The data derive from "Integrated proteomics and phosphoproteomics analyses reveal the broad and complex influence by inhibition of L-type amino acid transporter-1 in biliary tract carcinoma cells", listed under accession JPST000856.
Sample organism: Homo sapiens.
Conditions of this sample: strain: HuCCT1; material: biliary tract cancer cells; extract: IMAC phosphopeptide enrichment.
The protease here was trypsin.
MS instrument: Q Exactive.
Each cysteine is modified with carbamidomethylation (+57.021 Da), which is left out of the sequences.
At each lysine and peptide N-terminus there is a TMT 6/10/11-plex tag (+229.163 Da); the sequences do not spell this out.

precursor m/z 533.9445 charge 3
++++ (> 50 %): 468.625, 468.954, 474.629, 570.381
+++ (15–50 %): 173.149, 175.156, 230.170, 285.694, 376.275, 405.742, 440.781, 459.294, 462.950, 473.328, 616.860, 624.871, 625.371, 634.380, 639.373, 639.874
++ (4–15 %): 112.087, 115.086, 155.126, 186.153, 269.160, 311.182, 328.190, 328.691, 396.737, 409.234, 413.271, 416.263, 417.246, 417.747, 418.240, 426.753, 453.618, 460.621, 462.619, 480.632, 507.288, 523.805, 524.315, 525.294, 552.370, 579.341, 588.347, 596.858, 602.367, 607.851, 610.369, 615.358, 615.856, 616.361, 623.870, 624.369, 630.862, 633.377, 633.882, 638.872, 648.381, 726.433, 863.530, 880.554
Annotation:
y1: 376.275
y2: 473.328
y3: 570.381
y3^2+: 285.694
y6: 880.554
y6^2+: 440.781
y3-18: 552.370
y6-17: 863.530
imm(R-17): 112.087
cleaved tag: 230.170
ID: S[Phospho]RS[Phospho]PGRPPK [confident, 98%]
Chemical formula: C57[13C]8H114N18[15N]2O22P2; Mass error: +1.0 ppm; Intensity explained: 25%; Bond coverage: 4 of 8; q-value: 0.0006; Protein's organism: Homo sapiens; Neutral mass: 1598.812 Da; Order not fixed by the main ion series: S1-S3, P4-R6